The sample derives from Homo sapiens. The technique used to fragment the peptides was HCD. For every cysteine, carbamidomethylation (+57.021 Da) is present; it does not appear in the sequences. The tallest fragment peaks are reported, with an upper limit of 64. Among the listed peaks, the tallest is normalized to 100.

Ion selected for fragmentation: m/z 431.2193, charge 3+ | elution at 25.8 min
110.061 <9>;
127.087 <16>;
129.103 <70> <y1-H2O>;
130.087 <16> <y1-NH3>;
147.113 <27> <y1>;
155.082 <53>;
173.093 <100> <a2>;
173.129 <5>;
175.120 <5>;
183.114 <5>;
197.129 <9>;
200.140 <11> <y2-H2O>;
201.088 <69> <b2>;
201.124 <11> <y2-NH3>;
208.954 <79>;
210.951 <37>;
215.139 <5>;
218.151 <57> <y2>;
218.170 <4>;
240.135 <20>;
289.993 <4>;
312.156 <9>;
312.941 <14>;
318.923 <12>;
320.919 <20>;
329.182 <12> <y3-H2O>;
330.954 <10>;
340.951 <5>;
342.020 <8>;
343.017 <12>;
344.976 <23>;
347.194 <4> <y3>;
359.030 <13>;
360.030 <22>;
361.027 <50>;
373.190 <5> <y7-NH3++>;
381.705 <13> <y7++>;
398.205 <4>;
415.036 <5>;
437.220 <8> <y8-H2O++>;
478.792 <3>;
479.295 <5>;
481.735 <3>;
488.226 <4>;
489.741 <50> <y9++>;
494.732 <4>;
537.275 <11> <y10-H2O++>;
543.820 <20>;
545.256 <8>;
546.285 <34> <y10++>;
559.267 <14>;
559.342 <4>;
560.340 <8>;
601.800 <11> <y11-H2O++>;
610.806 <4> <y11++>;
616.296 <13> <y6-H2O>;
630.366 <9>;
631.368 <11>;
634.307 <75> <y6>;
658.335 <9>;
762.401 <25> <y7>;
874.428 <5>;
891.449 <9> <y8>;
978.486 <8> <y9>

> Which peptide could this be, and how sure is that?
AELSEKGTEEAK (secure, 99%)

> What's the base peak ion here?
The annotation at m/z 173.093 is a2, which stands for the first 2 residues (AE), charge 1+, minus CO.

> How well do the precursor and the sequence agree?
The expected m/z is 431.2174, making the error +4.4 ppm.

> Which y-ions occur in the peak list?
y1, y2, y3, y6, y7, y8, y9, y10 and y11.